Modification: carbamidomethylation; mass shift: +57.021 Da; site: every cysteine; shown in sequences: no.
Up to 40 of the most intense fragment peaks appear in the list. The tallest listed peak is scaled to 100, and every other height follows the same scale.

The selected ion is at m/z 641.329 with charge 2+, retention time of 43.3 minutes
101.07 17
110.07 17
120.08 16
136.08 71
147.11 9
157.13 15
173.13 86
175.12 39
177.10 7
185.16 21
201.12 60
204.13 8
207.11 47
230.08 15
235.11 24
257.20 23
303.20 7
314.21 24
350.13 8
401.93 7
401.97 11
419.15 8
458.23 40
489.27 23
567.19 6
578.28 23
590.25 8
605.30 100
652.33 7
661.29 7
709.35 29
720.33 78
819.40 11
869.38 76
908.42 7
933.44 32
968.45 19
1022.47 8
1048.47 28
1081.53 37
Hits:
1) TVLVCGYGEVGK | confident
Modifications: only the fixed ones
Monoisotopic mass: 1280.6435 Da
Share of listed intensity explained: 42%
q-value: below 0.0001
Stretches of unproven order: T1-V2, G8-E9
Explained peaks:
y1 147.11
y2 204.13
y3 303.20
y5 489.27
y6 652.33
y7 709.35
y8 869.38
y9 968.45
y10 1081.53
b2 201.12
b3 314.21
a2 173.13
Y immonium 136.08
Likely also present: AYDNVDFPADR [z=2] - y1 175.12, b2 235.11, b3 350.13, y4 458.23, y5 605.30, y6 720.33, y7 819.40, y8 933.44, y9 1048.47

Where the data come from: Species: Schistosoma mansoni. The peptides result from digestion with trypsin. Spectra from Q Exactive HF.